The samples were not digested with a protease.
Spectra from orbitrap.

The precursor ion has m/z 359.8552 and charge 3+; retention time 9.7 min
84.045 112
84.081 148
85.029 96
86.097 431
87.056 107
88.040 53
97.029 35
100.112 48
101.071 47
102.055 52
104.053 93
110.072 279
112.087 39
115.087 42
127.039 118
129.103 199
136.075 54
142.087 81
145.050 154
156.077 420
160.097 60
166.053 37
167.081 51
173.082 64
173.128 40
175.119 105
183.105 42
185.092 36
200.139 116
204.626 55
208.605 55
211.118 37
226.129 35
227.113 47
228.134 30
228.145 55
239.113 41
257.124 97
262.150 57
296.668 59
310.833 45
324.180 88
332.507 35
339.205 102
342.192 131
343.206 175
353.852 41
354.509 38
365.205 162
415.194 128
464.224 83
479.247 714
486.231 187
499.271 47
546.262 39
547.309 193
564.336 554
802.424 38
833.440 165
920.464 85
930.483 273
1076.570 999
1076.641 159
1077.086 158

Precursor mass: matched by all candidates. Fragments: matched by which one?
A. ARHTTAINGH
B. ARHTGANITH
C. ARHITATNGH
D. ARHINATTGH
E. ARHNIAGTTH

ARHNIAGTTH, choice E. Totals of matched b and y ions: 4 for A, 5 for B, 4 for C, 7 for D and 9 for E.

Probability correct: 99%
Ions assigned:
* 86.097 = imm L/I
* 87.056 = imm N
* 110.072 = imm H
* 112.087 = imm R-NH3
* 156.077 = y1
* 183.105 = b3++
* 211.118 = b2-NH3
* 228.145 = b2
* 239.113 = y2-H2O
* 257.124 = y2
* 296.668 = b5++
* 353.852 = parent-H2O+++
* 365.205 = b3
* 415.194 = y4
* 479.247 = b4
* 486.231 = y5